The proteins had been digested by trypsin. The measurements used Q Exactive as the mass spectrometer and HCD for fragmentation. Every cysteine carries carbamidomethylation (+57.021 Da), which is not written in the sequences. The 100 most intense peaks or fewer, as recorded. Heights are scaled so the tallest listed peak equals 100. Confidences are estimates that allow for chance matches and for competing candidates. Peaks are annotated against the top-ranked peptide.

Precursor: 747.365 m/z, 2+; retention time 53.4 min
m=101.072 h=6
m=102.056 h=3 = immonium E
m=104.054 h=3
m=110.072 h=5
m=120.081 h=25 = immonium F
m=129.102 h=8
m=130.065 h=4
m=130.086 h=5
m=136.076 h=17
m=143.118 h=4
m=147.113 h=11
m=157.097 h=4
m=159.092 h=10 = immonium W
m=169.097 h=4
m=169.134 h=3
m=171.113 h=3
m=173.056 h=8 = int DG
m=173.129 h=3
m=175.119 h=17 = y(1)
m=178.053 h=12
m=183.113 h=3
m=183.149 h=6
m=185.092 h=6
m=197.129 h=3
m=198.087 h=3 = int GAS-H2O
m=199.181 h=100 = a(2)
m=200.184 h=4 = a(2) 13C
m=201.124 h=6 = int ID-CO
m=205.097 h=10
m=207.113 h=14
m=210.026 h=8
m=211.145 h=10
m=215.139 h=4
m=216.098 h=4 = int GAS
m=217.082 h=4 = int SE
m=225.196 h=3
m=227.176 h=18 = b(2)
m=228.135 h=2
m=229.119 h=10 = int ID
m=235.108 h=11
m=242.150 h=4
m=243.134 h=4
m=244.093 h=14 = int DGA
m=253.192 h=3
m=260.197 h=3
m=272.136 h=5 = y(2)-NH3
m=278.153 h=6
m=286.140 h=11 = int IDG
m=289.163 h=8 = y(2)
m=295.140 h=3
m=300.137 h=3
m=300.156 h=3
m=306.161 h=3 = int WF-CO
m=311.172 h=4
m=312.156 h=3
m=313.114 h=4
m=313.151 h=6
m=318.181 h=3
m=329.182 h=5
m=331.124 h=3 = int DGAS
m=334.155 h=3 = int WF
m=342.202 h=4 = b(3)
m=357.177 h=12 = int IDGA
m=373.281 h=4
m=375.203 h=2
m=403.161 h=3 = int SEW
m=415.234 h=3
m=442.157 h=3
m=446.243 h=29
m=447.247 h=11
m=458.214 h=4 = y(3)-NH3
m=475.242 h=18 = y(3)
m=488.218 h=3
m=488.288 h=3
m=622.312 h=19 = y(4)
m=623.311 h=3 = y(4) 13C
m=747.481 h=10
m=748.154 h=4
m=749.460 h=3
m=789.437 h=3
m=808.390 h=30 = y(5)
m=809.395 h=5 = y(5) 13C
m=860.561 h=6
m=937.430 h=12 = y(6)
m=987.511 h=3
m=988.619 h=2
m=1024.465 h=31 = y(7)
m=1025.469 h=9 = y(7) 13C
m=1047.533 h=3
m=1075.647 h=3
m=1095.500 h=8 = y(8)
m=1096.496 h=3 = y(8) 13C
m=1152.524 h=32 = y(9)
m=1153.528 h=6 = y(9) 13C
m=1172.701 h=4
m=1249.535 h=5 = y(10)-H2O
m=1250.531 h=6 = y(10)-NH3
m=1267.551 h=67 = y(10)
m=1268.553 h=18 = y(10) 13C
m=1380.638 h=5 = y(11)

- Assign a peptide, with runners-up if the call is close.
    IIDGASEWFWNR (confidence 0.99)

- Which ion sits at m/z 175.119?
  The annotation at m/z 175.119 is y(1), which stands for the last residue (R), charge 1+.

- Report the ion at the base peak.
  The identity of the m/z 199.181 peak is a(2): the first 2 residues (II), charge 1+, minus CO.

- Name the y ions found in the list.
  y1, y2, y3, y4, y5, y6, y7, y8, y9, y10 and y11.